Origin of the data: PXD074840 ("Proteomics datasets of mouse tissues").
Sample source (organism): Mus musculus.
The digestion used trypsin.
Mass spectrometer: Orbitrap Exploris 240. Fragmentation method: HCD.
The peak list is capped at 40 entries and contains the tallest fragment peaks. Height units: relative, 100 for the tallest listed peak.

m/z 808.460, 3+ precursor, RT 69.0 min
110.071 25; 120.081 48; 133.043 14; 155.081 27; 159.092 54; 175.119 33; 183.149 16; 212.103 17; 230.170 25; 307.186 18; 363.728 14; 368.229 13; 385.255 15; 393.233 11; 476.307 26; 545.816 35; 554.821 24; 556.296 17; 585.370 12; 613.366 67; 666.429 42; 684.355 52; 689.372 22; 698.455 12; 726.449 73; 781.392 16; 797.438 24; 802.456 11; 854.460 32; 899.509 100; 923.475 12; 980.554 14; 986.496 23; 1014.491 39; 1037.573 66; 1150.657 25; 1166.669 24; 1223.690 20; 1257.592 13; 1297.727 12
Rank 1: (+229.16)-VFHLPTTTFIGGQEPALPLR
Probability: 0.99
Modified residues: a TMT 6/10/11-plex tag on the N-terminus
Calculated mass: 2422.3576 Da
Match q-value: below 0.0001
Protein's organism: Mus musculus
Observed mass: 2422.358 Da
Annotated peaks: 175.119 y1; 385.255 y3; 666.429 y6; 980.554 y9; 1037.573 y10; 1150.657 y11; 1297.727 y12; 476.307 b2; 613.366 b3; 307.186 b3^2+; 726.449 b4; 363.728 b4^2+; 368.229 y3-NH3; 554.821 b8-H2O^2+; 585.370 a3; 698.455 a4; 802.456 precursor-H2O^3+; 110.071 H immonium; 120.081 F immonium; 230.170 tag ion
Probable co-eluting peptide: (+229.16)-YYQLGC(+57.02)WGPGLPLYTLHR [z=3] - 556.296 b2; 684.355 b3; 689.372 y5; 797.438 b4; 854.460 b5; 899.509 y7; 1014.491 b6; 1166.669 y10; 1223.690 y11; 1257.592 b8